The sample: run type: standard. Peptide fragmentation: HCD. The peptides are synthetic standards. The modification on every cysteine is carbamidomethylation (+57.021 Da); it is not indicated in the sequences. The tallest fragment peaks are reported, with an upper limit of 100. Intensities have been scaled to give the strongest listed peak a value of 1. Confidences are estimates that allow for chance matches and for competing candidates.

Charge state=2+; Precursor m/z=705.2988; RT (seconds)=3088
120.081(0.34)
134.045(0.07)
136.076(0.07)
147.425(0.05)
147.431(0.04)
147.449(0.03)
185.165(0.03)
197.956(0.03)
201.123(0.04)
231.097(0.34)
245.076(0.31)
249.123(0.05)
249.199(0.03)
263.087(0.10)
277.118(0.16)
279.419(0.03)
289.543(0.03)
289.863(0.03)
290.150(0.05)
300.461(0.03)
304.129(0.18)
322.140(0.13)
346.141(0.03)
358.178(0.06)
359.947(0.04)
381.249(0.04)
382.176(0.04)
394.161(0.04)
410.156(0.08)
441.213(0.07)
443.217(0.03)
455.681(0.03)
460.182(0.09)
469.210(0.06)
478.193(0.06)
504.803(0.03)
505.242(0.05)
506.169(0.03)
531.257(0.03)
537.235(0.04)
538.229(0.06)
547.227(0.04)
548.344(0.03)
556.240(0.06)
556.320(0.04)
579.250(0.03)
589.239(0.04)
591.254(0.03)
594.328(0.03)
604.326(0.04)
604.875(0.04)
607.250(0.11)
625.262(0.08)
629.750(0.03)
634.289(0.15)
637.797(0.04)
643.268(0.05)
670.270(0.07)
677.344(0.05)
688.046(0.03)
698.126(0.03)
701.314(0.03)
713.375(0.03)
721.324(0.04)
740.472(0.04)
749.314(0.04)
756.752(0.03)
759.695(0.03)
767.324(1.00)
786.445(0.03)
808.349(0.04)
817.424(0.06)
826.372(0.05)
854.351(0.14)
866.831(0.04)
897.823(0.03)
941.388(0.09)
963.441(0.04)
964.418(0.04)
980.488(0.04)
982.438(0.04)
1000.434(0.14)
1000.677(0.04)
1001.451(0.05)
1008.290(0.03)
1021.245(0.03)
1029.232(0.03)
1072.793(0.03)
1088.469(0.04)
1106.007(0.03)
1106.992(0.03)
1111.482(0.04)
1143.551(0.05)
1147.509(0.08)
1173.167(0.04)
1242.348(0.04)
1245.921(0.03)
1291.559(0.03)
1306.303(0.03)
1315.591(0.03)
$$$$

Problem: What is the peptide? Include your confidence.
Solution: SSFFSSPPYFED
Conf.: confident
Next best: nothing close

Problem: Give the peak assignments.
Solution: y1+ at 134.045, y2+ at 263.087, y3+ at 410.156, y5+ at 670.270, y6+ at 767.324, y7+ at 854.351, y8+ at 941.388, b3+ at 322.140, b4+ at 469.210, b5+ at 556.240, b6+ at 643.268, b9+ at 1000.434, b10+ at 1147.509, y2-H2O+ at 245.076, y6-H2O+ at 749.314, b3-H2O+ at 304.129, b5-H2O+ at 538.229, b6-H2O+ at 625.262, b9-H2O+ at 982.438, a4+ at 441.213, int FE-CO at 249.123, int FE at 277.118, int PPY at 358.178, int SFF at 382.176, int PPYF at 505.242, int PYFE at 537.235, int PPYFE at 634.289, immonium F at 120.081, immonium Y at 136.076

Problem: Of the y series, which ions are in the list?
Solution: y1, y2, y3, y5, y6, y7 and y8.

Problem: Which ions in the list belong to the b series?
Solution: b3, b4, b5, b6, b9 and b10.